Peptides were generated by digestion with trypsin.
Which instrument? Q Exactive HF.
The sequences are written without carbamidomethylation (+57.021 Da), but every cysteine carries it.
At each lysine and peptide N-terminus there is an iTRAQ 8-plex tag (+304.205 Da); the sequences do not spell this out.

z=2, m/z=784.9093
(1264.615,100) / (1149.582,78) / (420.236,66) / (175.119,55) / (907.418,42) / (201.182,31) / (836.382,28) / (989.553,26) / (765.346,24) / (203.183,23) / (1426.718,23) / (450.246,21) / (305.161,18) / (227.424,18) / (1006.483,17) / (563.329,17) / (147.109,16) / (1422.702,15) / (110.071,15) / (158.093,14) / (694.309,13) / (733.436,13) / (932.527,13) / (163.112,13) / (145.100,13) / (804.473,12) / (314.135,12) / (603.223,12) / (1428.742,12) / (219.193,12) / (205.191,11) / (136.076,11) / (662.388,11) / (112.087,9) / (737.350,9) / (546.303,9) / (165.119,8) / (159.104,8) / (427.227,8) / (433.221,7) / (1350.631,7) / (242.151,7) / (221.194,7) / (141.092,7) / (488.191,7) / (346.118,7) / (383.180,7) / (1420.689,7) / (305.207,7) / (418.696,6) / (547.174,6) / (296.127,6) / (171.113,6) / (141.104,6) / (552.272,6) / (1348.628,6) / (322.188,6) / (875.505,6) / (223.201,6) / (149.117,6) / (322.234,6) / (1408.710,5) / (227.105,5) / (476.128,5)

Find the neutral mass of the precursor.
With 1.00728 as the proton mass, (m/z − 1.00728) × 2 = 1567.804 Da.

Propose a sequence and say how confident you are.
DCGGAAAVLGAFR
Probability correct: 99%

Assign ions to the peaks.
112.087 is imm R-NH3, 158.093 is y1-NH3+, 171.113 is int AV, 175.119 is y1+, 242.151 is int AAV, 305.161 is y2-NH3+, 322.188 is y2+, 346.118 is int CGGA, 420.236 is b1+, 433.221 is y4-NH3+, 450.246 is y4+, 546.303 is y5-NH3+, 552.272 is a2+, 563.329 is y5+, 662.388 is y6+, 694.309 is b4+, 733.436 is y7+, 737.350 is a5+, 765.346 is b5+, 804.473 is y8+, 836.382 is b6+, 875.505 is y9+, 907.418 is b7+, 932.527 is y10+, 989.553 is y11+, 1006.483 is b8+, 1149.582 is y12+

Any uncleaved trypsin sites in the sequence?
No missed cleavages.